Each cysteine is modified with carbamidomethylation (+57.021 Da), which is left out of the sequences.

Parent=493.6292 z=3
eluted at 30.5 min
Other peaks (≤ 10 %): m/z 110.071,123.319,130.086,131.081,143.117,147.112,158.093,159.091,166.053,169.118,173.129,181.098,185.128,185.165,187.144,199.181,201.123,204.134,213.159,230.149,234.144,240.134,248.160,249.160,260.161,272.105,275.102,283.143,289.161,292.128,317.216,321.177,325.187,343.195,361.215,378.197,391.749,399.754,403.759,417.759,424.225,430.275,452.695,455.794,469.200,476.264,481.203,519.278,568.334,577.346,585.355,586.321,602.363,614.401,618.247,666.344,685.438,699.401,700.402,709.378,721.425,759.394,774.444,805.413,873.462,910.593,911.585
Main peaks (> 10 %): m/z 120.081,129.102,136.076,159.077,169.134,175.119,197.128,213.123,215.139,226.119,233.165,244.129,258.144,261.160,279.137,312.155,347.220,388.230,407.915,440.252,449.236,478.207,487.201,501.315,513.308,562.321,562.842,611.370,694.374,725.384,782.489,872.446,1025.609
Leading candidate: TGVPVDKPALIVNR
Certainty: firm, 99%
Also possible: none
Modifications: none
Elemental formula: C66H115N19O19
Theoretical neutral mass: 1477.8617 Da
Matched intensity: 43%
Organism: Psylliodes chrysocephalus
Precursor neutral mass: 1477.866 Da
Marked peaks: 131.081 is a2, 158.093 is y1-NH3, 159.077 is b2, 175.119 is y1, 230.149 is a3, 240.134 is b3-H2O, 258.144 is b3, 289.161 is y2, 312.155 is int. PVD, 343.195 is int. VDK, 388.230 is y3, 391.749 is y7^2+, 407.915 is y11^3+, 440.252 is int. PVDK, 455.794 is y8^2+, 501.315 is y4, 513.308 is y9^2+, 562.842 is y10^2+, 602.363 is y11-H2O^2+, 611.370 is y11^2+, 614.401 is y5, 685.438 is y6, 782.489 is y7, 910.593 is y8, 1025.609 is y9

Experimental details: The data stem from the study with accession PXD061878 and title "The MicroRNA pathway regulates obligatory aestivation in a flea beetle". Species: Psylliodes chrysocephalus. Sample conditions: material: whole body, adult females (pool of 4). Protease used: trypsin. Instrument: Q Exactive, HCD.